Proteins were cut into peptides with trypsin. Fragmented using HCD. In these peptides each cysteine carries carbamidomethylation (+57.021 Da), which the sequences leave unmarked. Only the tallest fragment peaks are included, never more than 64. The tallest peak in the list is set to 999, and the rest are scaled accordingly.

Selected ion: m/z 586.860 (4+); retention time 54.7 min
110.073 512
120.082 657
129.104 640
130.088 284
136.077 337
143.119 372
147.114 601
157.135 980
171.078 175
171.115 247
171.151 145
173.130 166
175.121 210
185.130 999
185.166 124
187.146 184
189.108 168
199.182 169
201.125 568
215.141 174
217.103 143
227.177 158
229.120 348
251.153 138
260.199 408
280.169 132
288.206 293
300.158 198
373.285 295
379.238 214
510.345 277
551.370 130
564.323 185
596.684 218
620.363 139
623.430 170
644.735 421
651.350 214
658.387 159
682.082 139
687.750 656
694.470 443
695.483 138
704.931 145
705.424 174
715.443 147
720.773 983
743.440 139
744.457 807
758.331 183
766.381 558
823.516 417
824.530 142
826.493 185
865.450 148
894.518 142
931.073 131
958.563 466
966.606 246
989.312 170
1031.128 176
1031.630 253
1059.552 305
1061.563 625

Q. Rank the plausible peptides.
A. LAVEAVLRLKGSGNLEAIHIIK
Probability: 0.99

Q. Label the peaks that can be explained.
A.
185.13 b2
720.77 y20+++
157.14 a2
744.46 y21+++
687.75 y19+++
129.10 y1-H2O
147.11 y1
201.13 internal VE-CO
110.07 immonium H
694.47 y6
644.74 y18+++
823.52 y7
260.20 y2
143.12 internal AV-CO
229.12 internal VE
373.29 y3
130.09 y1-NH3
510.35 y4
1031.63 y19++ isotope
171.12 internal AV
966.61 y18++
300.16 internal AVE
187.15 y3++
1031.13 y19++
623.43 y5
199.18 internal II-CO
227.18 internal II
251.15 internal IH
931.07 y17++

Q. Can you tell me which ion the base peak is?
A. You are looking at b2 at m/z 185.130, which corresponds to the first 2 residues (LA), charge 1+.

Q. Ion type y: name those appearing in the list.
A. y1, y2, y3, y4, y5, y6, y7, y17, y18, y19, y20 and y21.